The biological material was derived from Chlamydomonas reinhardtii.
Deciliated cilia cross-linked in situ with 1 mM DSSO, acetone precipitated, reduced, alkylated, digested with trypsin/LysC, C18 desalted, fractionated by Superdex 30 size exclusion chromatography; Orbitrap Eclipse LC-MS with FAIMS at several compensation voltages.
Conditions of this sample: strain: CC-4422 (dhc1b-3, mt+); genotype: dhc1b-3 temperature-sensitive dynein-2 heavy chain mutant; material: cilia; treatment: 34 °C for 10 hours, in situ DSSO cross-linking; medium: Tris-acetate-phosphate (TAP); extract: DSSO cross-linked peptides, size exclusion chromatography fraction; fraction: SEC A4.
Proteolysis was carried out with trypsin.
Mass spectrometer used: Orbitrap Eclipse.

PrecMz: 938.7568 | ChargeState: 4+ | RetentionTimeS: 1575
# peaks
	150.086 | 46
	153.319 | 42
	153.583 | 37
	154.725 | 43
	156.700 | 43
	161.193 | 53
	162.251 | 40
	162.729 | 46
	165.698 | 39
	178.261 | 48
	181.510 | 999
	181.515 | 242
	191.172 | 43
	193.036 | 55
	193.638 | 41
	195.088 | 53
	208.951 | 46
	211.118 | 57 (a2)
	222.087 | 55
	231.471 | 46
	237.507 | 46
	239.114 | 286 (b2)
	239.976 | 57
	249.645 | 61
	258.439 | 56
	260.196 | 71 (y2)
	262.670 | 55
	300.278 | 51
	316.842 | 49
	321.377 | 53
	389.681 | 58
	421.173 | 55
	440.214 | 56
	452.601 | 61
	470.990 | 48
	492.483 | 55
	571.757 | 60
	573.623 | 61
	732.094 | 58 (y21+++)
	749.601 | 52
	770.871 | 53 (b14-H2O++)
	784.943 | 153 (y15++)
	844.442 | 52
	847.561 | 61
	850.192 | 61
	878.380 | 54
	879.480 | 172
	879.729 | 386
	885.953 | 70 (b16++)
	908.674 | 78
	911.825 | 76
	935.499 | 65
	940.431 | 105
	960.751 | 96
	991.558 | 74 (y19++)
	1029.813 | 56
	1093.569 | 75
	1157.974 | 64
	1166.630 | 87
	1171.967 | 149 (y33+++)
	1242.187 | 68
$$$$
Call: THPNIDKTLYSSSNVLGLKDPARPFPTGSELGVLK
Conf.: low, 60%
Observed mass: 3750.998 Da